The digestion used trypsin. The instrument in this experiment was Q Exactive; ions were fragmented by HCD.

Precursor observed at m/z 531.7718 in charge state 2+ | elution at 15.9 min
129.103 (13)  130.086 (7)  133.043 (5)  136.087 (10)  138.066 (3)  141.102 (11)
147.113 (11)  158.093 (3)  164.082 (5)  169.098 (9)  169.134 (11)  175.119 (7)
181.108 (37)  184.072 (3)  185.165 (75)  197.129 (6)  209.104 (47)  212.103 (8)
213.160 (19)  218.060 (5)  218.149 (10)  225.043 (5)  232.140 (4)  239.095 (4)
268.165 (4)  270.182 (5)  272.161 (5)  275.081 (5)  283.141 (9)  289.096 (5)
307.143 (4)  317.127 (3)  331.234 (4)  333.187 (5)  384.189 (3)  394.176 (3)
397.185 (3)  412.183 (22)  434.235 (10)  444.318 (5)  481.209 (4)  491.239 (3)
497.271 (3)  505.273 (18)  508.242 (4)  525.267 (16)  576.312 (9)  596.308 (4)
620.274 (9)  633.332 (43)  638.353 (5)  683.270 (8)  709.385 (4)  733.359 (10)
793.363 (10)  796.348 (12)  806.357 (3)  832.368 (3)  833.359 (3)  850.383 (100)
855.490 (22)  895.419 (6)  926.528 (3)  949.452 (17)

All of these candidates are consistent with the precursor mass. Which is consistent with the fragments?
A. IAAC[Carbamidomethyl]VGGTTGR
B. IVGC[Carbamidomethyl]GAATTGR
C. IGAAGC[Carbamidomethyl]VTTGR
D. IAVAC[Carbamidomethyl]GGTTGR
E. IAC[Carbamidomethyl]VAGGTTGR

IVGC[Carbamidomethyl]GAATTGR, labeled B.

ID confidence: confident, 99%
Peaks accounted for:
175.119 → y1
232.140 → y2
333.187 → y3
434.235 → y4
505.273 → y5
576.312 → y6
633.332 → y7
793.363 → y8
397.185 → y8++
850.383 → y9
949.452 → y10
213.160 → b2
270.182 → b3
158.093 → y1-NH3
832.368 → y9-H2O
833.359 → y9-NH3
185.165 → a2
218.060 → internal GC[Carbamidomethyl]
275.081 → internal GC[Carbamidomethyl]G
289.096 → internal C[Carbamidomethyl]GA
317.127 → internal VGC[Carbamidomethyl]
133.043 → imm C(cam)